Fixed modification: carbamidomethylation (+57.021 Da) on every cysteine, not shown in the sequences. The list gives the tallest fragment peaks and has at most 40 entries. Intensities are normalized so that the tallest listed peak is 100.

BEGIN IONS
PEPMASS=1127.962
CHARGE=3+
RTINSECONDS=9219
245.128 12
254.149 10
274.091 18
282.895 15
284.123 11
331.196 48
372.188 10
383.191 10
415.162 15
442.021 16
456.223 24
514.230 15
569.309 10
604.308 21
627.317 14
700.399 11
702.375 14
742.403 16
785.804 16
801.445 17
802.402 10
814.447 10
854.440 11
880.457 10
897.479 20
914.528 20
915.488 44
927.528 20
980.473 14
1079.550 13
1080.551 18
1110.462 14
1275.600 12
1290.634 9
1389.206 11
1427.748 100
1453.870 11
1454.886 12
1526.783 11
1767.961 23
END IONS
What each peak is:
| m/z | ion |
|---|---|
| 331.196 | y3 |
| 702.375 | y7 |
| 801.445 | y8 |
| 914.528 | y9 |
| 1427.748 | y14 |
| 1767.961 | y18 |
| 604.308 | b5 |
| 802.402 | b7 |
| 915.488 | b8 |
| 897.479 | b8-H2O |
| 245.128 | int PF |
| 284.123 | int PGE |
| 372.188 | int VQGS |
| 415.162 | int PGEM |
| 514.230 | int PGEMV |
| 627.317 | int PGEMVL |
Proposed sequence: QTFLNPTIPFAGTILGGLLPGEMVLVQGSVPSK
Assignment confidence: fairly high
Close rivals: none close
Modifications: none; Chemical formula: C156H253N37O44S; Cleavages seen: 9 of 32; Observed mass: 3380.864 Da

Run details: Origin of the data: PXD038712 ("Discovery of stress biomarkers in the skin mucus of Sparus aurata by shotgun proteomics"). The sample comes from Sparus aurata. Recorded for this sample: material: skin mucus; treatment: hypoxia. Proteins were subjected to digestion with trypsin. Data were collected on Q Exactive.